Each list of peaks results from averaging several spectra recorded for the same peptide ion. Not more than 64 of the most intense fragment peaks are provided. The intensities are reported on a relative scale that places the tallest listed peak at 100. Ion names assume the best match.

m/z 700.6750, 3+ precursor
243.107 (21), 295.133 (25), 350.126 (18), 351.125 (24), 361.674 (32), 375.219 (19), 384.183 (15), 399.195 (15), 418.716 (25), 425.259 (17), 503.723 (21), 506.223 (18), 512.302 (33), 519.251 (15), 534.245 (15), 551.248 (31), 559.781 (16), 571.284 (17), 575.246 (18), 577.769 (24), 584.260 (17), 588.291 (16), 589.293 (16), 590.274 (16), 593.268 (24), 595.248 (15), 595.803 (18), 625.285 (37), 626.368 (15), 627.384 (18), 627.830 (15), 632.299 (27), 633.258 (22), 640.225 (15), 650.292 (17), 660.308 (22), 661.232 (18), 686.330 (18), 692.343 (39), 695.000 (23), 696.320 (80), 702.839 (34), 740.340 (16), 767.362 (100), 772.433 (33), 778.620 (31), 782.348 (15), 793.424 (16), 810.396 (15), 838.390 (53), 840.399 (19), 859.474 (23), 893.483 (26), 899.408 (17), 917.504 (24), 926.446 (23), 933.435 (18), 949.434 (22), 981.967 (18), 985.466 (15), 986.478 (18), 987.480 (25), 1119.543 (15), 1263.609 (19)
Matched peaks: 425.259 (y3) | 512.302 (y4) | 772.433 (y6) | 859.474 (y7) | 559.781 (y10^2) | 588.291 (y11^2) | 702.839 (y14^2) | 981.967 (y20^2) | 625.285 (b6) | 696.320 (b7) | 767.362 (b8) | 384.183 (b8^2) | 838.390 (b9) | 551.248 (y10-17^2) | 506.223 (b5-18) | 810.396 (a9) | 695.000 (precursor-17^3)
Peptide call: HVDATTAAASGSDGSFLSLHR
Probability correct: 0.99
Mods: none
Formula: C88H138N28O32
Theoretical neutral mass: 2099.0032 Da
Explained intensity: 37%
Backbone bonds with an ion: 11 of 20

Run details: organism=Zea mays. The method of fragmentation was CID.